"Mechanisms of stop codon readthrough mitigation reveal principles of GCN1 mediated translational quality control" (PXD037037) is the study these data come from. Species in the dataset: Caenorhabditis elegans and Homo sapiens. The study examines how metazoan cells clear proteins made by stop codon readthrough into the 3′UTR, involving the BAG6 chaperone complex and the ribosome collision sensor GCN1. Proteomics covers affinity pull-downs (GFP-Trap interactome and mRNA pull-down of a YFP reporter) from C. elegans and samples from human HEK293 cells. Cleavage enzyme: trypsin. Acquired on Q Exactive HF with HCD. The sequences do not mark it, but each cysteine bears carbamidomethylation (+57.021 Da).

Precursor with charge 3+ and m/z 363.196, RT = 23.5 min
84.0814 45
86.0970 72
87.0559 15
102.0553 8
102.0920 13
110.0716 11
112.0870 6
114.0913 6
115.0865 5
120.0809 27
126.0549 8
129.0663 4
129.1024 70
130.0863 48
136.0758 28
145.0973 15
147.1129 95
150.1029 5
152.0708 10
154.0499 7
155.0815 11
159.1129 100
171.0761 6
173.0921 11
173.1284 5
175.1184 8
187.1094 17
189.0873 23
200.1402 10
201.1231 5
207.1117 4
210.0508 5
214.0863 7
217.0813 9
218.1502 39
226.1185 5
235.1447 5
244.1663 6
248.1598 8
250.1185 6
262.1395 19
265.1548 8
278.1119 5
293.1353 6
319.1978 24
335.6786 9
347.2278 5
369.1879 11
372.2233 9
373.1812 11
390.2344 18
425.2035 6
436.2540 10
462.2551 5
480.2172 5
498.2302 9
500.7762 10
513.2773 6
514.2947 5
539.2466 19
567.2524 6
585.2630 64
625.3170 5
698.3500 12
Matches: {"SERPDLATAK": "99%"}
Mods: none
Chemical formula: C45H78N14O17
Intensity explained: 63%
Bond coverage: 8 of 9
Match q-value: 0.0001
Taxon: Caenorhabditis elegans
Measured neutral mass: 1086.566 Da
Peaks accounted for: 84.0814 (immonium K-NH3) | 86.0970 (immonium L/I) | 102.0553 (immonium E) | 112.0870 (immonium R-NH3) | 129.1024 (y1-H2O) | 130.0863 (y1-NH3) | 145.0973 (AT-CO internal) | 147.1129 (y1) | 155.0815 (AT-H2O internal) | 173.0921 (AT internal) | 187.1094 (y4-NH3²⁺) | 189.0873 (a2) | 200.1402 (y2-H2O) | 201.1231 (y2-NH3) | 217.0813 (b2) | 218.1502 (y2) | 293.1353 (b5²⁺) | 319.1978 (y3) | 369.1879 (RPD internal) | 372.2233 (y4-H2O) | 373.1812 (b3) | 390.2344 (y4) | 436.2540 (y8²⁺) | 498.2302 (ERPD internal) | 500.7762 (y9²⁺) | 567.2524 (b5-H2O) | 585.2630 (b5) | 698.3500 (b6)